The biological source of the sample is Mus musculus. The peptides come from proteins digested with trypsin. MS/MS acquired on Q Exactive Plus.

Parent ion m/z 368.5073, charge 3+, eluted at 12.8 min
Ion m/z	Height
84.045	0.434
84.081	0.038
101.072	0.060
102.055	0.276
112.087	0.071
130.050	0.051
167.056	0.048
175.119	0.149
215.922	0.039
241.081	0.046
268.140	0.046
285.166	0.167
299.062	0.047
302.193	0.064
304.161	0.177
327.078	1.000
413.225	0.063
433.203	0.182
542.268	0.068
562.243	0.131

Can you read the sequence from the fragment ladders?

Given a precursor m/z of 368.5073 and a charge of 3+, the neutral mass equals 1102.500 Da.

y series, reading in from the C-terminus, initial value water plus a proton (19.018):
y1 175.119: +156.101 = R
y2 304.161: +129.042 = E
y3 433.203: +129.042 = E
y4 562.243: +129.040 = E
The last y ion falls 541.26 short of MH+, which corresponds to a gap, left open

b series | from N-terminus | start H+ (1.007):
b2 285.166: +284.159 = perhaps Q + R (order unknown)
b3 413.225: +128.059 = Q
b4 542.268: +129.043 = E

Combined: <gap 284.159>QEEEER. These steps give only the mass of each gap.

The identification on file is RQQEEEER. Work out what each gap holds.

The gap of 284.159 is RQ, calculated 284.160.
The peptide's calculated mass is 1102.500 Da.

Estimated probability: 99%
What each peak is:
| m/z | ion |
|---|---|
| 84.045 | E-H2O immonium |
| 101.072 | Q immonium |
| 102.055 | E immonium |
| 112.087 | R-NH3 immonium |
| 175.119 | y1+ |
| 268.140 | b2-NH3+ |
| 285.166 | b2+ |
| 304.161 | y2+ |
| 413.225 | b3+ |
| 433.203 | y3+ |
| 542.268 | b4+ |
| 562.243 | y4+ |